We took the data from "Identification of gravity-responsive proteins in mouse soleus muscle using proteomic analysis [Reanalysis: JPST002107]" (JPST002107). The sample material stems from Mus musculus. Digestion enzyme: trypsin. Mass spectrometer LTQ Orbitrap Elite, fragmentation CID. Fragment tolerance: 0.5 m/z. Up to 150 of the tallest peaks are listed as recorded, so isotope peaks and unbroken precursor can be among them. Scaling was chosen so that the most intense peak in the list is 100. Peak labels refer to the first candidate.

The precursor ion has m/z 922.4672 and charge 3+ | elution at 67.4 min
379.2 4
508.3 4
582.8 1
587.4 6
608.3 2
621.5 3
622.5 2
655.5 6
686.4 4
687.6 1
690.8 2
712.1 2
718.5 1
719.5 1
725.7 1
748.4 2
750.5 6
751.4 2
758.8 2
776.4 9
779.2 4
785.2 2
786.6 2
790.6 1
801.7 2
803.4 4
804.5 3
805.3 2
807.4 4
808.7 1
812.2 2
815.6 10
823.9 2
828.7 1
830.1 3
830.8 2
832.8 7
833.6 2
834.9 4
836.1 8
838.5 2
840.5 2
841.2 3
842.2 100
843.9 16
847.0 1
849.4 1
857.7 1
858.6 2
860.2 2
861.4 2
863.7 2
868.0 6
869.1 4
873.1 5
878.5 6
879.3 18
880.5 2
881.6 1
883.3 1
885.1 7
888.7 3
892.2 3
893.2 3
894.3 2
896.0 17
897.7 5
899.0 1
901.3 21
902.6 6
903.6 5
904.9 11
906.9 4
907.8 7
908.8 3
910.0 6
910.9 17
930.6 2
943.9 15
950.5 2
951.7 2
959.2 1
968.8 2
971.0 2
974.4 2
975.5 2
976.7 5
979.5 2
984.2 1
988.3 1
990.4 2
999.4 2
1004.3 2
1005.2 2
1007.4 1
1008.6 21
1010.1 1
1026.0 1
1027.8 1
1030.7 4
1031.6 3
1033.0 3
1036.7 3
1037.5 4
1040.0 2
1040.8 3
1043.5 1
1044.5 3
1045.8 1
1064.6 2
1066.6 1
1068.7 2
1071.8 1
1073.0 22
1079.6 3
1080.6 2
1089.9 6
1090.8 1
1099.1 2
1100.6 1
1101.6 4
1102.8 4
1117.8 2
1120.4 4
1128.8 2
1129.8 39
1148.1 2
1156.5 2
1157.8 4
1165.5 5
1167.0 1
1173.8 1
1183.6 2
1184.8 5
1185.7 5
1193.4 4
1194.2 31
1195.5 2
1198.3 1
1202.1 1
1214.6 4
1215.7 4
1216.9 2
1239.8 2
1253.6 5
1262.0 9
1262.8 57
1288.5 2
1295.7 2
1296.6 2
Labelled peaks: 379.2 (b3) | 508.3 (b4) | 621.5 (b5) | 750.5 (b6) | 751.4 (b6 iso1) | 815.6 (y6) | 842.2 (y21+++) | 843.9 (y14++) | 902.6 (y7) | 943.9 (y16++) | 1008.6 (y17++) | 1073.0 (y18++) | 1079.6 (b9) | 1080.6 (b9 iso1) | 1129.8 (y19++) | 1194.2 (y20++) | 1262.8 (y21++)
What it could be:
#1 IQHELEEAEERADIAESQVNK[Carboxymethyl]LR: doubtful
#2 LQHELEEAEERADIAESQVNK[Carboxymethyl]LR: doubtful